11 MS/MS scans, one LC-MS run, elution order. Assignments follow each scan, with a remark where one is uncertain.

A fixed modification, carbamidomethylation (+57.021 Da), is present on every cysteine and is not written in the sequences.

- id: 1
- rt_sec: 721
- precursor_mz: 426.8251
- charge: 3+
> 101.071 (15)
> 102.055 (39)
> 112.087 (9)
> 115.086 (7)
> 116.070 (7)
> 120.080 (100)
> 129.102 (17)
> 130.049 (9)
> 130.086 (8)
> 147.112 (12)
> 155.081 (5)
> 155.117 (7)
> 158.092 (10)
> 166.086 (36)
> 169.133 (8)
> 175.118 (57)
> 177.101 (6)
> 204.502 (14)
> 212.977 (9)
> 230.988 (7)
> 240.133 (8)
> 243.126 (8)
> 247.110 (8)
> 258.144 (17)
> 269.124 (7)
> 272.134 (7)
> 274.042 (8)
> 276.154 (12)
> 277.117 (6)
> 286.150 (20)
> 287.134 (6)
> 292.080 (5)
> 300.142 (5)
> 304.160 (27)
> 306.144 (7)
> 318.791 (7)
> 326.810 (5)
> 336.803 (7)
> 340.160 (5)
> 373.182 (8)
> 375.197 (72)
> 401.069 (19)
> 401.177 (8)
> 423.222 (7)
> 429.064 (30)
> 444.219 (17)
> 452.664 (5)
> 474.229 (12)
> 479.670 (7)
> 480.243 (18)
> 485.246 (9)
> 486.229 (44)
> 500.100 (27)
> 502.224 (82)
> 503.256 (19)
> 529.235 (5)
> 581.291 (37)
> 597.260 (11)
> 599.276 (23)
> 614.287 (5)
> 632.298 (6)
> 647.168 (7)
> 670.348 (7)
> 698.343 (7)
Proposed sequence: VM[Oxidation]EAFEQAER and an iron(III) ion in place of three protons (+52.911 Da), position not fixed by the fragments
Match probability: 90%
Protein: 2-oxoisovalerate dehydrogenase subunit alpha, mitochondrial (Bckdha, P50136) | Protein positions: 387-396
Peak labels:
120.080 imm(F)
375.197 y3
175.118 y1
486.229 y4-17
102.055 imm(E)
429.064 b3
500.100 b4
304.160 y2
286.150 y2-18
503.256 y4
401.069 a3
101.071 imm(Q)
158.092 y1-17
485.246 y4-18
112.087 imm(R-17)
243.126 y4-18^2
247.110 b2
647.168 b5
632.298 y5
277.117 internal FE
287.134 y2-17
614.287 y5-18

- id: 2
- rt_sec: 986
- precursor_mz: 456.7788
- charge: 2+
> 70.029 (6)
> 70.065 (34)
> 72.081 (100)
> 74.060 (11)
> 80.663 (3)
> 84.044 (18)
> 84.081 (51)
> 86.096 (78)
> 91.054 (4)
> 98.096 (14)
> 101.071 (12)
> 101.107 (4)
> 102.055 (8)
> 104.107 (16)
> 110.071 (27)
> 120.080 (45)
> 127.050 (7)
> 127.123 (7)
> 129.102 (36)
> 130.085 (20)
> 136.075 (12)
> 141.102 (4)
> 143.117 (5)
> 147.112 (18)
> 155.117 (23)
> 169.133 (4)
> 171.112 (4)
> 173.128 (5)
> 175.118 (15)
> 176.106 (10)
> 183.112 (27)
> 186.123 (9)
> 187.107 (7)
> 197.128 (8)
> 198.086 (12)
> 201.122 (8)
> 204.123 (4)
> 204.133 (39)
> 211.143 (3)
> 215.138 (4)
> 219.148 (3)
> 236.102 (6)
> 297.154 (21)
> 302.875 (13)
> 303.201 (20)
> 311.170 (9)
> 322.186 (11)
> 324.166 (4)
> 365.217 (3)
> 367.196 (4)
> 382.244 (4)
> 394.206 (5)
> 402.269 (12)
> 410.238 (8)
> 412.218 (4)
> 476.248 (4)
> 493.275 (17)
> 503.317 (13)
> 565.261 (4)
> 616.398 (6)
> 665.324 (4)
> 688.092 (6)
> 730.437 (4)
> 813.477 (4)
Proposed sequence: [Delta:H(2)C(2)]-VGNLTVVGK
Match probability: 85%
Calculated mass: 911.5440 Da | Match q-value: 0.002 | Protein: Aspartate aminotransferase, cytoplasmic (Got1, P05201) | Protein positions: 268-276 | Order not fixed by the main ion series: V1-G2
Peak labels:
72.081 imm(V)
86.096 imm(L/I)
84.081 imm(K-17)
204.133 y2
129.102 y1-18
183.112 b2
155.117 a2
297.154 b3
130.085 y1-17
303.201 y3
147.112 y1
493.275 b5-18
98.096 a1
503.317 y5
402.269 y4
74.060 imm(T)
186.123 y2-18
197.128 internal LT-18
410.238 b4
201.122 internal TV
187.107 y2-17
616.398 y6
173.128 internal TV-28
215.138 internal LT
730.437 y7
101.107 imm(K)
382.244 a4

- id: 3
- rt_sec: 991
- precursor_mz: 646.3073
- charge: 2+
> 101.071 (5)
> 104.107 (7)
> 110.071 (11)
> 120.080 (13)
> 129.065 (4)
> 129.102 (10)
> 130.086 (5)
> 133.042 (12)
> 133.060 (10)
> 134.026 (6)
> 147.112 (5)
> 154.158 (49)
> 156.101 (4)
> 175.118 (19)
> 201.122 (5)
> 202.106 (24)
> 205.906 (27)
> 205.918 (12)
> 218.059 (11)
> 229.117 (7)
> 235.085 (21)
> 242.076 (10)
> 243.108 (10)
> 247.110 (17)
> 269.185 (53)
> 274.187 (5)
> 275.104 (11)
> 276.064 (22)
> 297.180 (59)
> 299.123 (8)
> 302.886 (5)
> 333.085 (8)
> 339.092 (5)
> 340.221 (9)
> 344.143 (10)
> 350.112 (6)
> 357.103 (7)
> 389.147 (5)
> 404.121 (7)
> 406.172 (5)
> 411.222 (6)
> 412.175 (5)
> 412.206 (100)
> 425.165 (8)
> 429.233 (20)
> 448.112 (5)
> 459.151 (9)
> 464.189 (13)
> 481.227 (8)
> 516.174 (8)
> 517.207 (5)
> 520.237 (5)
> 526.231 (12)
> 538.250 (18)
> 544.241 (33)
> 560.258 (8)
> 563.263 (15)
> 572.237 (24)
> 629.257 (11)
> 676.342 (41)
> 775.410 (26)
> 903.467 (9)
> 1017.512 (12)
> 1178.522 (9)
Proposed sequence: ICN[Deamidated]QVLVCER
Match probability: 40%
Peak labels:
676.342 y5
775.410 y6
175.118 y1
563.263 y4
464.189 y3
133.042 imm(C(cam))
1178.522 y9
903.467 y7
101.071 imm(Q)
389.147 b3
517.207 b4

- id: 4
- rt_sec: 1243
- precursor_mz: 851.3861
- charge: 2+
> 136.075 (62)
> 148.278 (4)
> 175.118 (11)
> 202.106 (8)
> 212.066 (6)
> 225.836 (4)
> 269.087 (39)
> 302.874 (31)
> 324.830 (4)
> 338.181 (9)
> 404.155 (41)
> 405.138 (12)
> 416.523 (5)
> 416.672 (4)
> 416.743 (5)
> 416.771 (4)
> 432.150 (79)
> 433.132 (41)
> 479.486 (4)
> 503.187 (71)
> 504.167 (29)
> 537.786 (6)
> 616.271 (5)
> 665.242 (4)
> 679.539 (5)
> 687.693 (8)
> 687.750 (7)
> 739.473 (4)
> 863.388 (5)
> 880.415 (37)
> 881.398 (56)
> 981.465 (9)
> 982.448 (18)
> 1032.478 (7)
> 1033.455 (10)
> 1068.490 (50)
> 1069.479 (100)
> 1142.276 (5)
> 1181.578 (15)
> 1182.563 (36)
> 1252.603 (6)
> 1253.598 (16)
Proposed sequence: NNGYAISTPTSEQ[Deamidated]YR
Match probability: 80%
Other candidates: NN[Deamidated]GYAISTPTSEQYR (10%)
The peaks do not settle the modification site.
Protein: 2-oxoisovalerate dehydrogenase subunit alpha, mitochondrial (Bckdha, P50136) | Protein positions: 263-277
Peak labels, assuming the first:
1069.479 y9
432.150 b4-17
503.187 b5-17
136.075 imm(Y)
881.398 y7
269.087 b3-17
1182.563 y10
982.448 y8
1253.598 y11
175.118 y1
338.181 y2
212.066 b2-17
616.271 b6-17
863.388 y7-18

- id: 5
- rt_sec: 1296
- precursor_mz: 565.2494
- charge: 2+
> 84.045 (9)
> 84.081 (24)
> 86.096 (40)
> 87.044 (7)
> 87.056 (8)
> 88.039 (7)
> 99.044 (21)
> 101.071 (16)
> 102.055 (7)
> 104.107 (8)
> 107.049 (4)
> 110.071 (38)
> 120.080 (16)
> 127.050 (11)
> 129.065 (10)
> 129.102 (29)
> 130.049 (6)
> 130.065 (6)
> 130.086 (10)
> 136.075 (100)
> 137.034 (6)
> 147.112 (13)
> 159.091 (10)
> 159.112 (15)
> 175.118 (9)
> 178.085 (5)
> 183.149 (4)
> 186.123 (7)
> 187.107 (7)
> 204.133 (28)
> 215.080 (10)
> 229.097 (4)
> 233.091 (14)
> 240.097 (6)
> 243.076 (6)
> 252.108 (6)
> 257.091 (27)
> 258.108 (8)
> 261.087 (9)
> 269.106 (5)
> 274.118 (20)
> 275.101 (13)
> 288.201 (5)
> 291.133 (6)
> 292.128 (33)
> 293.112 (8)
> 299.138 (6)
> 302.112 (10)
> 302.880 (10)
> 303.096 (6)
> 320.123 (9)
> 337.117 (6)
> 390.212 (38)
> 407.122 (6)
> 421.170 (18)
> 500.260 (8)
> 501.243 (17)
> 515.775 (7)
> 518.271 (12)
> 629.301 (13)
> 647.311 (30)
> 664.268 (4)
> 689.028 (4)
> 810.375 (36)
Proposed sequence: [Acetyl]-NYYEQWGK
Match probability: 80%
Peak labels:
136.075 imm(Y)
390.212 y3
810.375 y6
292.128 a2
647.311 y5
129.102 y1-18
204.133 y2
84.081 imm(K-17)
421.170 internal YEQ
501.243 y4-17
101.071 imm(Q)
275.101 internal YE-18
629.301 y5-18
147.112 y1
518.271 y4
302.112 b2-18
159.091 imm(W)
130.086 y1-17
129.065 a1
84.045 imm(E-18)
320.123 b2
258.108 internal EQ
87.056 imm(N)
293.112 internal YE
500.260 y4-18
186.123 y2-18
187.107 y2-17
102.055 imm(E)
240.097 internal EQ-18
303.096 b2-17

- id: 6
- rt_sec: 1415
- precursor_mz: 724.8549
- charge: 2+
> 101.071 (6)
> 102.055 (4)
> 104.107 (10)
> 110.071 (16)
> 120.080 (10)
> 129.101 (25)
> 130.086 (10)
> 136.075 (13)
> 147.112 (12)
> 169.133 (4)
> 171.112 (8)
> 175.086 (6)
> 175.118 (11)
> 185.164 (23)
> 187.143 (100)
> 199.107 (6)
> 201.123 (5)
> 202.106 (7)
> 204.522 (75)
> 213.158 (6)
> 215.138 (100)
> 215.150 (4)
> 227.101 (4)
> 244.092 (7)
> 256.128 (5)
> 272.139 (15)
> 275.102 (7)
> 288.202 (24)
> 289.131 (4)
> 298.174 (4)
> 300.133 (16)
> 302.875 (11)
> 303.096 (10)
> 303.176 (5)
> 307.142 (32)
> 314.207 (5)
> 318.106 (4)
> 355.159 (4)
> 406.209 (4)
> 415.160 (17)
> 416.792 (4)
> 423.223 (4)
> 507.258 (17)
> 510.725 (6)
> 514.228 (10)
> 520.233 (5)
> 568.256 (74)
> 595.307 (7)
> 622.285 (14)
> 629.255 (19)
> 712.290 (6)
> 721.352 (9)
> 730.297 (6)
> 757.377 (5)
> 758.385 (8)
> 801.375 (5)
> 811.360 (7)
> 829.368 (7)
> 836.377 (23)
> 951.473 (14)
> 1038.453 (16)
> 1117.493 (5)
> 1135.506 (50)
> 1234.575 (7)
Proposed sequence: TIVPW[Oxidation]DVDTVCK
Match probability: 75%
Peak labels:
187.143 a2
215.138 b2
568.256 y9^2
1135.506 y9
307.142 y2
129.101 y1-18
836.377 y7
185.164 internal IV-28
629.255 internal PW[Oxidation]DVD
507.258 y4
415.160 internal PW[Oxidation]D
300.133 internal PW[Oxidation]
1038.453 y8
272.139 internal PW[Oxidation]-28
622.285 y5
147.112 y1
514.228 internal VPW[Oxidation]D
130.086 y1-17
721.352 y6
1234.575 y10
213.158 internal IV
730.297 internal PW[Oxidation]DVDT
510.725 y8-18^2
1117.493 y9-18
314.207 b3
201.123 internal TV
406.209 y3
289.131 y2-18
318.106 internal W[Oxidation]D

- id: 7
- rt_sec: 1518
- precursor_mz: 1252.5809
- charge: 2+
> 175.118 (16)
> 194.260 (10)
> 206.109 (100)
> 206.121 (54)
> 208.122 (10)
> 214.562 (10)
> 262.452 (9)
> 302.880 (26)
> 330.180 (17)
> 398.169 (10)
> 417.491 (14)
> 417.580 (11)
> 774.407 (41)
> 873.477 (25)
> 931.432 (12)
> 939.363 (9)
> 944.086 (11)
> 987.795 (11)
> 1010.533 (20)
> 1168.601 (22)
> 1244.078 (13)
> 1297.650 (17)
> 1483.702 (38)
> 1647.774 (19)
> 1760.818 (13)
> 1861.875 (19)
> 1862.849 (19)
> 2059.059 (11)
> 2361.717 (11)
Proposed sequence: ISFYMTNYGEEGTHVGSAAALER at M+1
Match probability: 90%
Calculated mass: 2502.1485 Da | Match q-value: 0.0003 | Protein: 2-oxoisovalerate dehydrogenase subunit alpha, mitochondrial (Bckdha, P50136) | Protein positions: 125-147 | Order not fixed by the main ion series: I1-M5, N7-Y8, G9-E10, G12-T13, G16-E22
Peak labels:
774.407 y8
1483.702 y15
873.477 y9
1168.601 y12
1010.533 y10
1861.875 y18
330.180 b3-18
1297.650 y13
175.118 y1
1760.818 y17
931.432 y18^2
398.169 internal SFY

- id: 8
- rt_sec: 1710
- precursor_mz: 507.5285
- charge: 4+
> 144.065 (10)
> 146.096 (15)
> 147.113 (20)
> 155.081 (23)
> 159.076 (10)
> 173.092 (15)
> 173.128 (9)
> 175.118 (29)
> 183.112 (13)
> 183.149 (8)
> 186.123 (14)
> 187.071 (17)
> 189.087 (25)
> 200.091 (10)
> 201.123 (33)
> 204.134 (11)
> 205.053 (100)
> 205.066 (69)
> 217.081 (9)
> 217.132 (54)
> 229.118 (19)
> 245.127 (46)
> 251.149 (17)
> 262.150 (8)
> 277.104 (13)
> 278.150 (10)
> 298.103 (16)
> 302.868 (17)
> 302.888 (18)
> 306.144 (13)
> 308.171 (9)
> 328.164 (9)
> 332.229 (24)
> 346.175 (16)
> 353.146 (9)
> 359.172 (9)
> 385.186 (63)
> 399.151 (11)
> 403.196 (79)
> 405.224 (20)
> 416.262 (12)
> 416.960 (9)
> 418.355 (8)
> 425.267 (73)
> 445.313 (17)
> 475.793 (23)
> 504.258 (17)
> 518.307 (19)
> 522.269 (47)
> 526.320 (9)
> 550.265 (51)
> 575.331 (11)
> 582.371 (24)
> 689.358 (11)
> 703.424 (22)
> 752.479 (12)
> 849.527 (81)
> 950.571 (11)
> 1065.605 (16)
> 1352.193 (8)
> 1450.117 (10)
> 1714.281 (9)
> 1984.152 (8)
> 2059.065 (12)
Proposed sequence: [Delta:H(2)C(2)]-AFTGFIVEADTPGIHIGKK
Match probability: 90%
Calculated mass: 2026.0888 Da | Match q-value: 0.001 | Protein: Medium-chain specific acyl-CoA dehydrogenase, mitochondrial (Acadm, P45952) | Protein positions: 218-236 | Order not fixed by the main ion series: A1-F2, I6-A9, G13-I14, G17-K18
Peak labels:
849.527 y8
403.196 b4
425.267 y8^2
385.186 b4-18
217.132 a2
550.265 b5
522.269 a5
245.127 b2
201.123 internal VE-28
189.087 internal DT-28
582.371 y5
332.229 y3
475.793 y9^2
155.081 internal PG
147.113 y1
405.224 internal PGIH
518.307 internal PGIHI
229.118 internal VE
251.149 internal IH
445.313 y4
187.071 internal AD
346.175 b3
1065.605 y10
186.123 internal GK
306.144 internal FTG
752.479 y7
575.331 internal PGIHIG
950.571 y9
159.076 internal TG
328.164 b3-18
308.171 internal GIH
217.081 internal DT

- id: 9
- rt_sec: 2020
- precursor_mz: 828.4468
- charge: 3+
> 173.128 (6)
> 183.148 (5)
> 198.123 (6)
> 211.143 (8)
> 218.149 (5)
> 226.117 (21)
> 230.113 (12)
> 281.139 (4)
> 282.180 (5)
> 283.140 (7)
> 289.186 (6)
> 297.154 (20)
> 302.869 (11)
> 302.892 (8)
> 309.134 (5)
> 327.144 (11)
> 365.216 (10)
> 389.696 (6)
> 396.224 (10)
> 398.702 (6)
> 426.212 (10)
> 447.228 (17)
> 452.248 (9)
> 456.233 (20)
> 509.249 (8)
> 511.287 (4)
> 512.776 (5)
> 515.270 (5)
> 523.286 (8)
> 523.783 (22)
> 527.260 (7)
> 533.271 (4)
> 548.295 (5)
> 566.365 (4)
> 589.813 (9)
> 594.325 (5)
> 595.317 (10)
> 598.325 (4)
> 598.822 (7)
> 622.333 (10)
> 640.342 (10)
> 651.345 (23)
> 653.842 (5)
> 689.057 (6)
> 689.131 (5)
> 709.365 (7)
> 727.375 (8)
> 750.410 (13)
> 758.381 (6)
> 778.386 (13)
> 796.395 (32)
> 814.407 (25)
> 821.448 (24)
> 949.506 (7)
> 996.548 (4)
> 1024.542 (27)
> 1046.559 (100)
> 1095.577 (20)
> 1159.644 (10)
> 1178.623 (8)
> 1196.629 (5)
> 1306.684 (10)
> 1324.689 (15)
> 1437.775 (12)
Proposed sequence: [Acetyl]-HFVTISSPLATQIPQAVGAAYAAK
Match probability: 80%
Peak labels:
1046.559 y11
796.395 b7-18
1024.542 b9
814.407 b7
821.448 y9
651.345 y7
523.783 y11^2
226.117 internal PQ
1095.577 b10
456.233 b8^2
297.154 internal PQA
447.228 b8-18^2
1324.689 b12
750.410 y8
230.113 internal TQ
1437.775 b13
327.144 b2
1159.644 y12
622.333 b5-18
640.342 b5
396.224 internal PQAV
1306.684 b12-18
426.212 b3
589.813 b11-18^2
452.248 y4
1178.623 b11-18
523.286 y5
211.143 internal PL
509.249 b4-18
727.375 b6
949.506 y10
709.365 b6-18
527.260 b4
598.822 b11^2
289.186 y3
398.702 b7-18^2
198.123 internal PQ-28
515.270 y11-17^2
1196.629 b11
653.842 b12-18^2
548.295 b10^2
309.134 b2-18
512.776 b9^2
183.148 internal PL-28
218.149 y2
282.180 internal PLA
594.325 y6
511.287 internal PLATQ
996.548 a9

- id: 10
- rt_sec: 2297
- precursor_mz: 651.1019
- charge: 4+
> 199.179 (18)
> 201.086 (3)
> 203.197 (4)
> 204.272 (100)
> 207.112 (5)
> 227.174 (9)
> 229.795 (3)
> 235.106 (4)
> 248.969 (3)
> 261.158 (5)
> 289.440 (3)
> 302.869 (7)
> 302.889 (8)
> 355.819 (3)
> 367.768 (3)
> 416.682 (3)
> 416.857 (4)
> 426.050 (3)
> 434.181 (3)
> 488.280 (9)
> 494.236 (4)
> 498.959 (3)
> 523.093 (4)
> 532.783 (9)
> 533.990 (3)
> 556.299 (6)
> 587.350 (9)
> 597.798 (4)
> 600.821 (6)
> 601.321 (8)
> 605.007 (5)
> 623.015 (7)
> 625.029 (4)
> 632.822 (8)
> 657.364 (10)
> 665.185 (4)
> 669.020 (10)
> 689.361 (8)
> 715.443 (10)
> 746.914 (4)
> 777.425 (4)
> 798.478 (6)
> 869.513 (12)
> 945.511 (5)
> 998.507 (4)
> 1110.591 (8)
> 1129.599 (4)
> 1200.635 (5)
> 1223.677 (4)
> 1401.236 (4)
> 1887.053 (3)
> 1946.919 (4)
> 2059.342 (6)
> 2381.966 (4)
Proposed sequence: LLVEHQGVSFLLAEM[Oxidation]AMKVELAR at M+1
Match probability: 50%
Other candidates: LLVEHQGVSFLLAEMAM[Oxidation]KVELAR at M+1 (40%)
The peaks do not settle the modification site.
Protein: Medium-chain specific acyl-CoA dehydrogenase, mitochondrial (Acadm, P45952) | Protein positions: 312-334
Peak labels, assuming the first:
199.179 a2
657.364 y12-64^2
715.443 y6
587.350 y5
532.783 y9^2
488.280 y4
227.174 b2
689.361 y12^2
1110.591 b10
632.822 y11^2
601.321 y11-64^2 iso1
600.821 y11-64^2
945.511 b9-18
1200.635 y11-64
777.425 b7
1223.677 b11
1129.599 y10-64
494.236 internal VEHQ

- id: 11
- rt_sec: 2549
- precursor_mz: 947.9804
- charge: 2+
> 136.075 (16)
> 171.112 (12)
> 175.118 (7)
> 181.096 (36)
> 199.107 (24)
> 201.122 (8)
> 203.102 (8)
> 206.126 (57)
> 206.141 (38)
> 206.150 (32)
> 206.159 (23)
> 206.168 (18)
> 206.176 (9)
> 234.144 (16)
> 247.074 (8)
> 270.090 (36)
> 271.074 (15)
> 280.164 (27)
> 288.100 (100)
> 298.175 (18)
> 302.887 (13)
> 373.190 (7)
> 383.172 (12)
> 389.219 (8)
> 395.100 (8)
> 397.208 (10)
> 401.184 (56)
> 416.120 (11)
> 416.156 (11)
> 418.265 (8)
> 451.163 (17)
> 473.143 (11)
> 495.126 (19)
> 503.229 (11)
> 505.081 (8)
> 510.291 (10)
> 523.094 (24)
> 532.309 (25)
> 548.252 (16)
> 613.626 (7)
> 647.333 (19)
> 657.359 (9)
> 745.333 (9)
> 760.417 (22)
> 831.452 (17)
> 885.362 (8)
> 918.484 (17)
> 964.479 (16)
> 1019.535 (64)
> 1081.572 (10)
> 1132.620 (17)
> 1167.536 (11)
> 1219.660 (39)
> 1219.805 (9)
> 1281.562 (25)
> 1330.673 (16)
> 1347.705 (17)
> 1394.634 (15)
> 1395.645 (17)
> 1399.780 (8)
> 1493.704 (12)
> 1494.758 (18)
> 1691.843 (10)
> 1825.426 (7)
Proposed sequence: [Delta:H(2)C(2)]-M[Oxidation]NLFQSITSALDNSLAK
Match probability: 75%
Peak labels:
288.100 b2
1019.535 y10
401.184 b3
1219.660 y12
270.090 b2-18
532.309 y5
760.417 y7
647.333 y6
918.484 y9
1347.705 y13
1132.620 y11
831.452 y8
548.252 b4
1330.673 y13-17
271.074 b2-17
383.172 b3-18
745.333 b6-18
389.219 internal LFQ
418.265 y4
201.122 y2-17
373.190 a3

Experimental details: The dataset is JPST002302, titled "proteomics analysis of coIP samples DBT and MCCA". The sample under study is from Mus musculus. Co-immunoprecipitation proteomics from mouse hearts to examine interaction partners of BCKDH complex component DBT and of MCCA in wild type versus mitolnc-deficient mice. Specific antibody pull-downs are compared with IgG control pull-downs, with three biological replicates per group, each analysed as several runs. Conditions of this sample: genotype: wild type; treatment: anti-DBT antibody pull-down. Digest: trypsin. Measured on Q Exactive (HCD).